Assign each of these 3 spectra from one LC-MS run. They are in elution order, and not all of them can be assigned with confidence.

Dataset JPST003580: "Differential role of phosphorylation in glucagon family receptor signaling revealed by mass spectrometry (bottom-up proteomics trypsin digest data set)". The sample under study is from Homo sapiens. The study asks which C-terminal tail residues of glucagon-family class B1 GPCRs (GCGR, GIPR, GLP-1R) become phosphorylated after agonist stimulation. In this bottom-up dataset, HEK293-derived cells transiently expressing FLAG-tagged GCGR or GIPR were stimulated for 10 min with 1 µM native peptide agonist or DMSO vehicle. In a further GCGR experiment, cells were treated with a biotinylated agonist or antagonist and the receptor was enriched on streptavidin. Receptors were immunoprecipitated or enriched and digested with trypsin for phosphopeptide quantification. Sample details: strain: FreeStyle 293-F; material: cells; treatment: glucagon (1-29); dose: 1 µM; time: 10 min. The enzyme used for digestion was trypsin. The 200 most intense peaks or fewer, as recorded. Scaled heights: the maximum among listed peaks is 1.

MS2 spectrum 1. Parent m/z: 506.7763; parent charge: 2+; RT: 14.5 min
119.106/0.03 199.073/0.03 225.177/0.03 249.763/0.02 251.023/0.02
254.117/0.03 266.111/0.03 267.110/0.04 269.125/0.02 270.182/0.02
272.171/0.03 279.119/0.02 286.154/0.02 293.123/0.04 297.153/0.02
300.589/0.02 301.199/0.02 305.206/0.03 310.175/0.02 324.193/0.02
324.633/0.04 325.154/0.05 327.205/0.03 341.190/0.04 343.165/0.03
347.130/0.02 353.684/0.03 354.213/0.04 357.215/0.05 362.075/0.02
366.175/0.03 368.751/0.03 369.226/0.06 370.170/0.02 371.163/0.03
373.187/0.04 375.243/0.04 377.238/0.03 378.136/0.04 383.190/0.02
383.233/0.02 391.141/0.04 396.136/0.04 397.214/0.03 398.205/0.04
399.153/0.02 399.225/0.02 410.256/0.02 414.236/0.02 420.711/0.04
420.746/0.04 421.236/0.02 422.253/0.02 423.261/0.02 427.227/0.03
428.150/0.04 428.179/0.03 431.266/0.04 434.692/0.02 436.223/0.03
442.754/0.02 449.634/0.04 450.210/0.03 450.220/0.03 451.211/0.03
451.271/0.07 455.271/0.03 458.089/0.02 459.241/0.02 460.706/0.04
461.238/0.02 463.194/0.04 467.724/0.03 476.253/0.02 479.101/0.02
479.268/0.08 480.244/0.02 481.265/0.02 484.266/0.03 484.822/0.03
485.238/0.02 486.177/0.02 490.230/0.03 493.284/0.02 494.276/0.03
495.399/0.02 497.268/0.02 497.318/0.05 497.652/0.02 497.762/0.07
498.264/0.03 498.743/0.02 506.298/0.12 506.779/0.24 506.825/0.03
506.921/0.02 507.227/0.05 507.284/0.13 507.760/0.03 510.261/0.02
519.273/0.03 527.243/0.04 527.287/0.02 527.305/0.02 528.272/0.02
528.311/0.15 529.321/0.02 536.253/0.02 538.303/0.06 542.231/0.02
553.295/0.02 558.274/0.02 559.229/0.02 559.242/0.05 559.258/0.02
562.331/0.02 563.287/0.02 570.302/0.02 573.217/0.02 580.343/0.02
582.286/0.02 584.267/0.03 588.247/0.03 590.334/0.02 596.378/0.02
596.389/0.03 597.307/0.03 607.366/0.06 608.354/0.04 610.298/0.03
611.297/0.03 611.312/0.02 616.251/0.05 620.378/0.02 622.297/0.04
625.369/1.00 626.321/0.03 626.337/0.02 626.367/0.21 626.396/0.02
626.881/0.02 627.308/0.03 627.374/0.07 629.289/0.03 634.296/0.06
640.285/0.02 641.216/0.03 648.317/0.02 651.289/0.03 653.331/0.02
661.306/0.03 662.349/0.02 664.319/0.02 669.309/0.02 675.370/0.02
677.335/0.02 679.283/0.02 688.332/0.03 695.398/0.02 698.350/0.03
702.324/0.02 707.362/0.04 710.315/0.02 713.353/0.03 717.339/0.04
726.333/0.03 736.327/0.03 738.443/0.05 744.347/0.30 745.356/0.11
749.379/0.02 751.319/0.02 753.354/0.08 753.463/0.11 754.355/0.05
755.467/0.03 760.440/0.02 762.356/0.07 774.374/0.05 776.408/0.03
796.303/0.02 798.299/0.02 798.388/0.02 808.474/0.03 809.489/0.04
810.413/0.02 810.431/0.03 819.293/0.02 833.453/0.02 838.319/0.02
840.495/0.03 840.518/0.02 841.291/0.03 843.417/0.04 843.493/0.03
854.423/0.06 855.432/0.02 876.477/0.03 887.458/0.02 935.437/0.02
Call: (cam)-DSKPPGNLK, 0.80; D(cam)SKPPGNLK, 0.10
Too few site-determining ions to place the modification firmly.
Interpreted peaks (top candidate): 269.125 (internal PGN) | 357.215 (y3-NH3) | 366.175 (internal PPGN) | 370.170 (b3-H2O) | 371.163 (b3-NH3) | 377.238 (y7²⁺) | 414.236 (y4-NH3) | 420.746 (y8²⁺) | 431.266 (y4) | 485.238 (b4) | 497.762 (p-H2O²⁺) | 498.264 (p-H2O²⁺ M+1) | 506.779 (p²⁺) | 528.311 (y5) | 582.286 (b5) | 625.369 (y6) | 626.367 (y6 M+1) | 736.327 (b7-NH3) | 753.354 (b7) | 753.463 (y7) | 754.355 (b7 M+1) | 840.495 (y8)

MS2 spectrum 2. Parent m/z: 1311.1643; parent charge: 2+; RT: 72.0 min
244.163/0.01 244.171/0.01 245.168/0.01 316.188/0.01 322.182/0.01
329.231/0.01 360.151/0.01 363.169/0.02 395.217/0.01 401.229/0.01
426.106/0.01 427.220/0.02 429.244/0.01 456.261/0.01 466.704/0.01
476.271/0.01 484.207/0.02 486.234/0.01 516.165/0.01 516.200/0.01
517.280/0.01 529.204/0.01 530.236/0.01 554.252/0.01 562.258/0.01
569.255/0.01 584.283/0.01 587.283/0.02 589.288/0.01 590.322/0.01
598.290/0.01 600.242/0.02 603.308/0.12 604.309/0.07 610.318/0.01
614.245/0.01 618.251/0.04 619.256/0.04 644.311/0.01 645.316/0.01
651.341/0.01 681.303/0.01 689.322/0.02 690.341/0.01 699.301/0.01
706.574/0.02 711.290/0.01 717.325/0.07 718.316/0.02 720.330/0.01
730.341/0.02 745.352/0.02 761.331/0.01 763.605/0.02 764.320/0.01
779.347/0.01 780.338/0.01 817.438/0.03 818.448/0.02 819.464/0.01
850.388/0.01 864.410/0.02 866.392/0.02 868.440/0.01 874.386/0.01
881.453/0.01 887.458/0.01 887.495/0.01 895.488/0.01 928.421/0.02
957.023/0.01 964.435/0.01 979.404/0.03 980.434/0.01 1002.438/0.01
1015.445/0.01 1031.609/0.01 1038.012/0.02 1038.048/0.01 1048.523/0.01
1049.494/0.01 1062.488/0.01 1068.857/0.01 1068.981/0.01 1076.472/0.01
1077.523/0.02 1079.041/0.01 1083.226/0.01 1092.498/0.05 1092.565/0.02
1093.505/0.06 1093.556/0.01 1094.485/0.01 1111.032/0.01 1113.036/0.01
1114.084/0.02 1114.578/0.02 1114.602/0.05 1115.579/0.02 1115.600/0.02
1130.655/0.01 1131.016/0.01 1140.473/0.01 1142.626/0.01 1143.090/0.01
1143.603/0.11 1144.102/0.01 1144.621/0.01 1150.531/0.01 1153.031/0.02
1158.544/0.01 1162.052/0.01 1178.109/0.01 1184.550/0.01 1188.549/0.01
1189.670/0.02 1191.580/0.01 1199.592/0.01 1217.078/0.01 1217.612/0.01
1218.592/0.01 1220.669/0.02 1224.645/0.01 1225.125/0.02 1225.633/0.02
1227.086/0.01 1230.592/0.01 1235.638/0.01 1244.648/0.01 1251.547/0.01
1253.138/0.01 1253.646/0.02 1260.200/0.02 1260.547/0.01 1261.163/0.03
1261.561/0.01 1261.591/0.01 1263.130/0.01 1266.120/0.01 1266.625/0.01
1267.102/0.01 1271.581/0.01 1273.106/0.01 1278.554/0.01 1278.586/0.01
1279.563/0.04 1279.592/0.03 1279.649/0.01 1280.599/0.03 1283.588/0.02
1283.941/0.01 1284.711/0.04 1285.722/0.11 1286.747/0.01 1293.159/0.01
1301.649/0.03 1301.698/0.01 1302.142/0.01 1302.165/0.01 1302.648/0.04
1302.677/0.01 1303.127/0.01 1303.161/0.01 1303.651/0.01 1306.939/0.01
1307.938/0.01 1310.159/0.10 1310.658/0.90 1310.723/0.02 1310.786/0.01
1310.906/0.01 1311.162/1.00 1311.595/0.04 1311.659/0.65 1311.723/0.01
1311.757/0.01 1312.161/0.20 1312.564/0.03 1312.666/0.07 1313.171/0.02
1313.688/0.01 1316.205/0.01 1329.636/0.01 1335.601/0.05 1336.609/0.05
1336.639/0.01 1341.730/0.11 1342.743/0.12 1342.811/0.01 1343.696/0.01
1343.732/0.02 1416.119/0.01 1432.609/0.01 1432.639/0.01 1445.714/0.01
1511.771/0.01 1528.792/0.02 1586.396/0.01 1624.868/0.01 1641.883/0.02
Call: no confident match

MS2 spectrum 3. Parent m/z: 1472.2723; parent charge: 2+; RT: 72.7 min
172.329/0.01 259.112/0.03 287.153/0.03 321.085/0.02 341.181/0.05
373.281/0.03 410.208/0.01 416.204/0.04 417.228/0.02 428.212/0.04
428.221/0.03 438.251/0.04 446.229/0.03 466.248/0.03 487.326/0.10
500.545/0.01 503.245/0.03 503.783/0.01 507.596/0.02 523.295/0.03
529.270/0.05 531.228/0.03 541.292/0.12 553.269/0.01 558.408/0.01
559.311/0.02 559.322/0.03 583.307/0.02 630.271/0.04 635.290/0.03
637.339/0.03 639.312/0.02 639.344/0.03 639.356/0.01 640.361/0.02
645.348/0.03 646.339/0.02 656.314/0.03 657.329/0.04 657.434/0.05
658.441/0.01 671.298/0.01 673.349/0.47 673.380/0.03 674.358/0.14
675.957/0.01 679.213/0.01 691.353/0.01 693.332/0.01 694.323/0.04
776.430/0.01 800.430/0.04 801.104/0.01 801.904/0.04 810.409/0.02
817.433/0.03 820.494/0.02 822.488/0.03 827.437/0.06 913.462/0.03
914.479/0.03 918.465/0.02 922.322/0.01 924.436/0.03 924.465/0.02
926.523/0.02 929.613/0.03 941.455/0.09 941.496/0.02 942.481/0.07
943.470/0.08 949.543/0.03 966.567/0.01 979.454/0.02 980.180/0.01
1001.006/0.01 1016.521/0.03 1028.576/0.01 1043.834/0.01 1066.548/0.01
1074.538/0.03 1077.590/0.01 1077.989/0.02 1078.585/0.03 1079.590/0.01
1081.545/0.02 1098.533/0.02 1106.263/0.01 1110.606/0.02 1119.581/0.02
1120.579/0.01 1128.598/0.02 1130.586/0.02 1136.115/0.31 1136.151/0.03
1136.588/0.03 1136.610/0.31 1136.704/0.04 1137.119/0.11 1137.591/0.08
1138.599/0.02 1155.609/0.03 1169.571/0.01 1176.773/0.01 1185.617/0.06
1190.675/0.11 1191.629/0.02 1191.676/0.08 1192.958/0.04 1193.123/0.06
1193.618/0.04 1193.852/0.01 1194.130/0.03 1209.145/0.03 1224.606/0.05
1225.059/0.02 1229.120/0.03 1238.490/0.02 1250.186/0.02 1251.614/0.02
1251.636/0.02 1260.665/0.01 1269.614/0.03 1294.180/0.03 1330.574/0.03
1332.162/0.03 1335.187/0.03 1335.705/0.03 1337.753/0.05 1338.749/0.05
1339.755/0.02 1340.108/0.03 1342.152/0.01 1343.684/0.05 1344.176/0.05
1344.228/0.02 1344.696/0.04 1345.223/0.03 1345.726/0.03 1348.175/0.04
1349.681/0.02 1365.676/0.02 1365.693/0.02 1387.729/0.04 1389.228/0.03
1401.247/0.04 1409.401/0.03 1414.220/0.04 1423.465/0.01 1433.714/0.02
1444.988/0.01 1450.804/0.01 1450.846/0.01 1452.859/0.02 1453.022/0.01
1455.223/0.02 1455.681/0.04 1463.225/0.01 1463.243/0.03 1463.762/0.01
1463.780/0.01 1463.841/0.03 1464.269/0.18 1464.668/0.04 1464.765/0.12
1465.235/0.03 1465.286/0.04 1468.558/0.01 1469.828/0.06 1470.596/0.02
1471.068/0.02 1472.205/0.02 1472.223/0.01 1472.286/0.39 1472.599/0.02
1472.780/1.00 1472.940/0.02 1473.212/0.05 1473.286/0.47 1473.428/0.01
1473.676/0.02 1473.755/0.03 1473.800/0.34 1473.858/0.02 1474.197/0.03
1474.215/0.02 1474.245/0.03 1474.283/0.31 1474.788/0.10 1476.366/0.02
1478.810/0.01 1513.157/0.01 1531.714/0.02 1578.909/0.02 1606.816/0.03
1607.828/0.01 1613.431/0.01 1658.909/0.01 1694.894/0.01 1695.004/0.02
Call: (cam)-ISTSLNPGNPVNNQIFLQEYVANLLK, 0.40
Interpreted peaks: 341.181 (b3-H2O) | 373.281 (y3) | 428.212 (b4-H2O) | 446.229 (b4) | 487.326 (y4) | 541.292 (b5-H2O) | 559.311 (b5) | 656.314 (b6-NH3) | 657.434 (y6) | 658.441 (y6 M+1) | 673.349 (b6) | 674.358 (b6 M+1) | 810.409 (b8-NH3) | 820.494 (y7) | 827.437 (b8) | 924.436 (b9-NH3) | 941.455 (b9) | 949.543 (y8) | 1077.590 (y9) | 1078.585 (y19-H2O²⁺) | 1119.581 (b11-H2O) | 1120.579 (b11-H2O M+1) | 1136.115 (y20²⁺) | 1136.610 (y20²⁺ M+1) | 1137.119 (y20²⁺ M+2) | 1137.591 (b11) | 1138.599 (b11 M+1) | 1190.675 (y10) | 1191.676 (y10 M+1) | 1193.123 (y21²⁺) | 1193.618 (y21²⁺ M+1) | 1194.130 (y21²⁺ M+2) | 1251.614 (b12) | 1335.187 (y24-NH3²⁺) | 1337.753 (y11) | 1338.749 (y11 M+1) | 1339.755 (y11 M+2) | 1365.676 (b13) | 1450.846 (y12) | 1463.780 (p-NH3²⁺) | 1472.286 (p²⁺) | 1472.780 (p²⁺ M+1) | 1473.286 (p²⁺ M+2) | 1578.909 (y13) | 1606.816 (b15) | 1607.828 (b15 M+1)